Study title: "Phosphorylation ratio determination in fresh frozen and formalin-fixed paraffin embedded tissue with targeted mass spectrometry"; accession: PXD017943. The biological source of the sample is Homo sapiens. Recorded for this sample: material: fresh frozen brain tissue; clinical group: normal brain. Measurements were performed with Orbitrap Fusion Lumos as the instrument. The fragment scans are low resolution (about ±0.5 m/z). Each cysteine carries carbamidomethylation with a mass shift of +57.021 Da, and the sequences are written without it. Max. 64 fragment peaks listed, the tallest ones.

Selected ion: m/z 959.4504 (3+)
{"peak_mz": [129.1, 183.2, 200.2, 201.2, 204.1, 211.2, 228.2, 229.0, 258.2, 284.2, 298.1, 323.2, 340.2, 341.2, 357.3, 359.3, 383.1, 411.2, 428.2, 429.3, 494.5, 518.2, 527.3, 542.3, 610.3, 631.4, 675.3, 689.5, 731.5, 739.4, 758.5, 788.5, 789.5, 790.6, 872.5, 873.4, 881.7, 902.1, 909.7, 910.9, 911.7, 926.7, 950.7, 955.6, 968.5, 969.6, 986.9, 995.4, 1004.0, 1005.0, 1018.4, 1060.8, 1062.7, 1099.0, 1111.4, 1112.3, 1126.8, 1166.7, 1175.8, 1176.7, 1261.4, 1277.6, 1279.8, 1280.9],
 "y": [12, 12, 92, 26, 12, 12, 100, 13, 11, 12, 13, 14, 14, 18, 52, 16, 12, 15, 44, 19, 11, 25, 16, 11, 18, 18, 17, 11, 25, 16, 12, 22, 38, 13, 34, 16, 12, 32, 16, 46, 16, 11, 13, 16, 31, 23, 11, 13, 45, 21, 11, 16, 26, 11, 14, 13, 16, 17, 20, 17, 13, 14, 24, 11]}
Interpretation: NLEAVETLGSTSTICS(ph)DKTGTLTQNR
Est. probability: 35%
Lower-ranked matches: NLEAVETLGSTSTICSDKT(ph)GTLTQNR - 30%; NLEAVETLGSTST(ph)ICSDKTGTLTQNR - 15%; NLEAVETLGSTS(ph)TICSDKTGTLTQNR - 10%; anything else - 10%
Neutral mass: 2875.329 Da
Fragment annotation (best match): 228.2 b2, 200.2 a2, 357.3 b3, 1004.0 y18++, 428.2 b4, 789.5 y7, 872.5 b16++, 518.2 y4, 1175.8 y21++, 631.4 y5, 739.4 b7-H2O, 1060.8 y19++, 527.3 b5, 411.2 b4-NH3, 1111.4 y20++, 340.2 b3-NH3, 790.6 y7 M+1, 881.7 y15++